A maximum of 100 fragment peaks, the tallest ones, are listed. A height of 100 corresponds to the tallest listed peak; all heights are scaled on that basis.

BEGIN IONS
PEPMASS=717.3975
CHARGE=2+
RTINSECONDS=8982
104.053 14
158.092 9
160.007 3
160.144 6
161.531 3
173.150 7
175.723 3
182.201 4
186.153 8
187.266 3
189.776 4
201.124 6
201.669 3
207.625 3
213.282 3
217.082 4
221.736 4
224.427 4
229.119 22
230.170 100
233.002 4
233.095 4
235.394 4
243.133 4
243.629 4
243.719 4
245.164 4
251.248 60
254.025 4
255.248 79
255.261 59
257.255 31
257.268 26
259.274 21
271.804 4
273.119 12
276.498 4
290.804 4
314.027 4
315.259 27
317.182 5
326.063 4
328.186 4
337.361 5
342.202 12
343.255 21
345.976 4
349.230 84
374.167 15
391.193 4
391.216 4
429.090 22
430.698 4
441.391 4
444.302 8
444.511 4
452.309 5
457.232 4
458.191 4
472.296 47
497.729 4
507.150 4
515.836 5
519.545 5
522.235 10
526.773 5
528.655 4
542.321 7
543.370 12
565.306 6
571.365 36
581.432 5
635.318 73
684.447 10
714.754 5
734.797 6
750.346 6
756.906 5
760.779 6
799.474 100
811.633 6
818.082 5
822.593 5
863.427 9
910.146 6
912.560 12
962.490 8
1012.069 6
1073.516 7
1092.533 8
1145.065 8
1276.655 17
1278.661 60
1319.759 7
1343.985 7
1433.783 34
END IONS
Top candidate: [TMT6plex]-IEVIDIMTDR (99%)
Elemental formula: C59[13C]4H109N14[15N]O20S
Monoisotopic mass: 1432.7799 Da
Intensity explained: 43%
Cleavages seen: 7 of 9
From protein: Heterogeneous nuclear ribonucleoprotein A1a (A0A3Q2CX48)
Position in protein: 130-139
Precursor neutral mass: 1432.780 Da
Assignments: 104.053 -> immonium M | 158.092 -> y1-NH3 | 230.170 -> tag ion | 273.119 -> y2-NH3 | 315.259 -> a1 | 328.186 -> internal-VID | 342.202 -> internal-EVI | 343.255 -> b1 | 374.167 -> y3-NH3 | 391.193 -> y3 | 444.302 -> a2 | 457.232 -> internal-EVID | 472.296 -> b2 | 522.235 -> y4 | 543.370 -> a3 | 571.365 -> b3 | 635.318 -> y5 | 684.447 -> b4 | 750.346 -> y6 | 799.474 -> b5 | 863.427 -> y7 | 912.560 -> b6 | 962.490 -> y8 | 1433.783 -> prec

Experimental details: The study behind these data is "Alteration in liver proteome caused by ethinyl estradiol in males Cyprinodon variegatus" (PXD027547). Organism: Cyprinodon variegatus. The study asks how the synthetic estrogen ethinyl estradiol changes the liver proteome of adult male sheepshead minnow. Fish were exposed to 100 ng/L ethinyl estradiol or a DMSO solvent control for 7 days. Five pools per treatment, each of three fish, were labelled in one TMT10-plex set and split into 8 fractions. Sample conditions: run type: fraction series; material: liver; sex: male; TMT mix: 5 ethinyl estradiol 100 ng/L pools and 5 solvent control (DMSO) pools; time: 7 days exposure. Proteolytic enzyme: trypsin. The data come from LTQ Orbitrap Elite.